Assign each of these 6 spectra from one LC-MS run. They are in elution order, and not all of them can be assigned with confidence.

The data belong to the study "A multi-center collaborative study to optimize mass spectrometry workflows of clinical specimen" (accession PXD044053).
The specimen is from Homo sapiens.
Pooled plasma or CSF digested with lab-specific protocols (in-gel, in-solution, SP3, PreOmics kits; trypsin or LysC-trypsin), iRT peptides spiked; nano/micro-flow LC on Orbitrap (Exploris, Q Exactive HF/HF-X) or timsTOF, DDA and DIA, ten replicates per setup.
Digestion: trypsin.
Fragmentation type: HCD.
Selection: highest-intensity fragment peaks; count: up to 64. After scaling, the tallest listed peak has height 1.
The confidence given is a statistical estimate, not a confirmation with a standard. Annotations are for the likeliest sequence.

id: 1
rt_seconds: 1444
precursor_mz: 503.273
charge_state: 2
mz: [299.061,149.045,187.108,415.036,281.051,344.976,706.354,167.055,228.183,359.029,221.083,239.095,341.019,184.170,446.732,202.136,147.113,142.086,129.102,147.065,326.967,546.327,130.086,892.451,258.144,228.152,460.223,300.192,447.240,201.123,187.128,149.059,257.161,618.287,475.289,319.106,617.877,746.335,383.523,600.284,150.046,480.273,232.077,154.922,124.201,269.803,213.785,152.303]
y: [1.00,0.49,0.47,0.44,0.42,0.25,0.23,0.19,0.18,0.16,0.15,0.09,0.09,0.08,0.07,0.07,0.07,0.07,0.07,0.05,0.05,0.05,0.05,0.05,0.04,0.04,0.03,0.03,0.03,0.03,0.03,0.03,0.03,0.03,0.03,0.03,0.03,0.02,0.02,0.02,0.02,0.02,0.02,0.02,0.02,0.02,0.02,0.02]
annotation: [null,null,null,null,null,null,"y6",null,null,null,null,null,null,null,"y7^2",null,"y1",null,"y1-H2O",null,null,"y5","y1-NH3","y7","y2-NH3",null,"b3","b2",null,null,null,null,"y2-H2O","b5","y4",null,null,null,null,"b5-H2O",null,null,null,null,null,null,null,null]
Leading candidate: LK(cm)C(cam)ASLQK
Conf.: 40%
Lower-ranked matches: something else (prob. 60%)

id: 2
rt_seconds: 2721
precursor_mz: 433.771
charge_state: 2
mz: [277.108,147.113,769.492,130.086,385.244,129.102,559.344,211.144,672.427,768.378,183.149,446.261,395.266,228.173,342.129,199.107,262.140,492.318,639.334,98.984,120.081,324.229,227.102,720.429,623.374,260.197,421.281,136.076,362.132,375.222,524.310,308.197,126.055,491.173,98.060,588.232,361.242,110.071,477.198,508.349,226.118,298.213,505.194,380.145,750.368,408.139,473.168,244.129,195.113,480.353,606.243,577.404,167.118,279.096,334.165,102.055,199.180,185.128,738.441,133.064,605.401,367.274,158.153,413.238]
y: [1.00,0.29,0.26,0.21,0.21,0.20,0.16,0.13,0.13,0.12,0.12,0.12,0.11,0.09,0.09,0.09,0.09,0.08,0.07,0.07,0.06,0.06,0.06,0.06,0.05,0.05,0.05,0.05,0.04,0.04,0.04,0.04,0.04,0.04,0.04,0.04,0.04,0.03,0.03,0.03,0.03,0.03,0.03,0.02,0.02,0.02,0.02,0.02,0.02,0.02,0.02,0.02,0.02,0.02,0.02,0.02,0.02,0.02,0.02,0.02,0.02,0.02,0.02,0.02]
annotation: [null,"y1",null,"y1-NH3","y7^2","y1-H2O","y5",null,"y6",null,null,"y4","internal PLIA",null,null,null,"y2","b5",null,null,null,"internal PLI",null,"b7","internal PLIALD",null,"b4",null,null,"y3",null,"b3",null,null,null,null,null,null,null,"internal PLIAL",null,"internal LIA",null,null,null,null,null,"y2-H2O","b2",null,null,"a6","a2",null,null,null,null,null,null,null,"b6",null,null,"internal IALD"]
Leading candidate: PPLIALDK
Conf.: 99%
Calculated monoisotopic mass: 865.5273 Da
Residues whose order the peaks leave open: none

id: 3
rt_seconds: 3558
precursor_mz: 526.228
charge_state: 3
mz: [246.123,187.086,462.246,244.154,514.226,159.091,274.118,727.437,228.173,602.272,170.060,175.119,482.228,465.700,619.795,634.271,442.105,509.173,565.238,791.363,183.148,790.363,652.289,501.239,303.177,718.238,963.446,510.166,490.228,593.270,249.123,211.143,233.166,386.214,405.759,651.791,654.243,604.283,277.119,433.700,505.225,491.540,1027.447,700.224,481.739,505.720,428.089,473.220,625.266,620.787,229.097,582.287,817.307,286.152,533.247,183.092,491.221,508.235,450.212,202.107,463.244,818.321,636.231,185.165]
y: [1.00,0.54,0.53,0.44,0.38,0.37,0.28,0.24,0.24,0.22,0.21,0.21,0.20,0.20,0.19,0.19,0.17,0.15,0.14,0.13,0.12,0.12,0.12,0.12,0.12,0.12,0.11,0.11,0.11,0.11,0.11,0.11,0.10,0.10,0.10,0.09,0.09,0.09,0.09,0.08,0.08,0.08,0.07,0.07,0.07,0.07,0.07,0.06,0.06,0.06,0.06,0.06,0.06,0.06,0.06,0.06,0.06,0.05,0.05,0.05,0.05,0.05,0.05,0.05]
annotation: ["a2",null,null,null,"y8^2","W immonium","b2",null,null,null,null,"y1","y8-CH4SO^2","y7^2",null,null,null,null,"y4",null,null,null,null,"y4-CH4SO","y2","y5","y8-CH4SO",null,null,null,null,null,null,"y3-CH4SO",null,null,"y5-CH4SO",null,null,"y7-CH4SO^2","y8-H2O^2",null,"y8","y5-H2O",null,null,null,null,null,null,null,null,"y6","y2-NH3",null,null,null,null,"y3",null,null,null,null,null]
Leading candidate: SWFEPLVEDM(ox)QR with an aluminium ion in place of three protons (+23.958 Da) (unlocalised)
Conf.: 90%

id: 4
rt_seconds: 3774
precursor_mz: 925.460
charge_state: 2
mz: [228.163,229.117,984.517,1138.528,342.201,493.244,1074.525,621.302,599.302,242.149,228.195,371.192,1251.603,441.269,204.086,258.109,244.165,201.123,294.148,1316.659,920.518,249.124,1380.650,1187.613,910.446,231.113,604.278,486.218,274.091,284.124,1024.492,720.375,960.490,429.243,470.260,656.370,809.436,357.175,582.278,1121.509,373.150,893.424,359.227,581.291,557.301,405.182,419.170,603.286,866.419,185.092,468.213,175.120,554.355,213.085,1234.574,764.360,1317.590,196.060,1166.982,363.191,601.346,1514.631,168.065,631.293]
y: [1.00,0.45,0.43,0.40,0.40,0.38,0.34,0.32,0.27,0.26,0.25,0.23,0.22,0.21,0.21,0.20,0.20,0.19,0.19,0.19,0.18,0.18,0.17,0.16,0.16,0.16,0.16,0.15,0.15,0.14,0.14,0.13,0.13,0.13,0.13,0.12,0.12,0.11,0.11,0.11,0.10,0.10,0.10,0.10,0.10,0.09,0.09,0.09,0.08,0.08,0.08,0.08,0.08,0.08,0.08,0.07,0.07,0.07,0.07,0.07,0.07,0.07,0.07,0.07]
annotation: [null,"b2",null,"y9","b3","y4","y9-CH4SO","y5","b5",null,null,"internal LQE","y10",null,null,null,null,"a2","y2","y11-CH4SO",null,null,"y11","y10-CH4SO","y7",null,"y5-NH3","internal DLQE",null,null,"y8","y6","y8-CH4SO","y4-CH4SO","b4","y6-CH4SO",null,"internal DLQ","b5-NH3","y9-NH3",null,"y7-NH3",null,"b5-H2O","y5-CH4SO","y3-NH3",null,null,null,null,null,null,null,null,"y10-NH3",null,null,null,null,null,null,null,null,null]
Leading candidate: LDLQEINNW(kyn)VQAQM(ox)K
Conf.: 90%
Calculated monoisotopic mass: 1848.9040 Da
Residues whose order the peaks leave open: L1-D2, A12-Q13, M14-K15

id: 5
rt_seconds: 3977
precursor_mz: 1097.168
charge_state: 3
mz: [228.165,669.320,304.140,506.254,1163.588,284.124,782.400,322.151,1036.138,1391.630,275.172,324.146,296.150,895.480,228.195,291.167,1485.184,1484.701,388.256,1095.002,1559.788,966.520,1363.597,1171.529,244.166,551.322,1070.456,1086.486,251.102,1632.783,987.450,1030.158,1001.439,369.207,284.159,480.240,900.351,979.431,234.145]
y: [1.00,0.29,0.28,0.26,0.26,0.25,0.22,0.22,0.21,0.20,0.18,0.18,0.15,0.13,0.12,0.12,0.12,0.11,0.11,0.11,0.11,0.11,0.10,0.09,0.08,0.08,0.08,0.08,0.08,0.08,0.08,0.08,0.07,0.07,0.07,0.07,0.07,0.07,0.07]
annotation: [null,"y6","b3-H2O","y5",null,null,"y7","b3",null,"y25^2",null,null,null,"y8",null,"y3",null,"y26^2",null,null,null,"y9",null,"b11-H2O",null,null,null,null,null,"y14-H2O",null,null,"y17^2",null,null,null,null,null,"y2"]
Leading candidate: SPHWGSTYSVSVVETDYDQYALLYSQGSK + a sodium ion in place of a proton (+21.982 Da) (site open)
Conf.: 40%
Lower-ranked matches: something else (prob. 60%)

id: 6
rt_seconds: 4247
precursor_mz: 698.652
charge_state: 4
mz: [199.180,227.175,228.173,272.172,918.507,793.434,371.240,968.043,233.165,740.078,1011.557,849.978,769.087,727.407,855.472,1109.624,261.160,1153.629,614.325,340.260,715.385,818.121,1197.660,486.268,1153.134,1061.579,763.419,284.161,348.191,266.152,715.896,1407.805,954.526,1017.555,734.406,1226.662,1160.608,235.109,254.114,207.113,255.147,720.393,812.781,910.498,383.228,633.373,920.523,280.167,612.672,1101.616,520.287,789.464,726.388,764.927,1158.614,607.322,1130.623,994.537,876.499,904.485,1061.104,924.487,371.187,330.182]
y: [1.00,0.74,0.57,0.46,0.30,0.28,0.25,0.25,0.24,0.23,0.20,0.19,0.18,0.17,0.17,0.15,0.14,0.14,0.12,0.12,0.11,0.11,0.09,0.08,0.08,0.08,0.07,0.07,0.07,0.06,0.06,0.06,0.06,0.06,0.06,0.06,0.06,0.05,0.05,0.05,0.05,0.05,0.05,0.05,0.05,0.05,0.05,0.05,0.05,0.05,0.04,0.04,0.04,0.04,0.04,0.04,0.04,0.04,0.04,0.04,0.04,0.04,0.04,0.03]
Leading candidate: unidentified